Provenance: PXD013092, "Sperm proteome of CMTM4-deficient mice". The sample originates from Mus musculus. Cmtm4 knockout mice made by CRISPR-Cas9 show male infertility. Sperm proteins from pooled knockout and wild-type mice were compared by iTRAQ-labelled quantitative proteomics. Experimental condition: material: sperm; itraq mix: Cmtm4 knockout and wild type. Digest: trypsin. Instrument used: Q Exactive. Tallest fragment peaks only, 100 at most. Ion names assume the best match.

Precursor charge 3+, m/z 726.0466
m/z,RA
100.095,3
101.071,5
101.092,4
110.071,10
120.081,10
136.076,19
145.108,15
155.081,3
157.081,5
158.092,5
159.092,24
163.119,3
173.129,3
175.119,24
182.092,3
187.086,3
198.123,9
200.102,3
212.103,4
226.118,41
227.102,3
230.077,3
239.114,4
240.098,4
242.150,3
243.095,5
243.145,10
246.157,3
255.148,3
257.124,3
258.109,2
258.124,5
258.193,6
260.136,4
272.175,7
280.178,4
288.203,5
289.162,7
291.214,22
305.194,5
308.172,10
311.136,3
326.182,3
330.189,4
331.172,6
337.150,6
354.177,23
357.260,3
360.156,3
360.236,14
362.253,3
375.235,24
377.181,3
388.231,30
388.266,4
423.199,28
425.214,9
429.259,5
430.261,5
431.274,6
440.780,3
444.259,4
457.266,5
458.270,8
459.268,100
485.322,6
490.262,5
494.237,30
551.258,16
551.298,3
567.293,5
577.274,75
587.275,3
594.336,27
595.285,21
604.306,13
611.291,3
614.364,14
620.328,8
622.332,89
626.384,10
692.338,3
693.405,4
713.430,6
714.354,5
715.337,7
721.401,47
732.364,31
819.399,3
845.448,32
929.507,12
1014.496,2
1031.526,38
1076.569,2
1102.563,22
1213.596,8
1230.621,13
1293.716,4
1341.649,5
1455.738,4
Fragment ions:
175.12: y1
288.20: y2
375.24: y3
490.26: y4
604.31: y5
732.36: y6
845.45: y7
1031.53: y8
1102.56: y9
1230.62: y10
1455.74: y12
289.16: b2
388.23: b3
459.27: b4
622.33: b5
721.40: b6
158.09: y1-NH3
587.28: y5-NH3
714.35: y6-H2O
715.34: y6-NH3
1014.50: y8-NH3
1213.60: y10-NH3
1341.65: y11-NH3
360.24: a3
431.27: a4
594.34: a5
693.41: a6
198.12: internal PQ-CO
200.10: internal QA
226.12: internal PQ
230.08: internal ND
242.15: internal IQ
257.12: internal QQ
258.12: internal AW
354.18: internal PQQ
425.21: internal PQQA
611.29: internal PQQAW
101.07: imm Q
136.08: imm Y
159.09: imm W
145.11: whole tag
Best candidate: (itraq4)-GSVAYVPQQAWIQNDSLR
Certainty: 99%
Elemental formula: C94[13C]3H150N27[15N]O29
Monoisotopic mass: 2175.1195 Da
Precursor mass error: -0.7 ppm
Backbone bonds with an ion: 15 of 17
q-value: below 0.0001
From protein: Multidrug resistance-associated protein 1 (Abcc1, O35379)
Precursor neutral mass: 2175.118 Da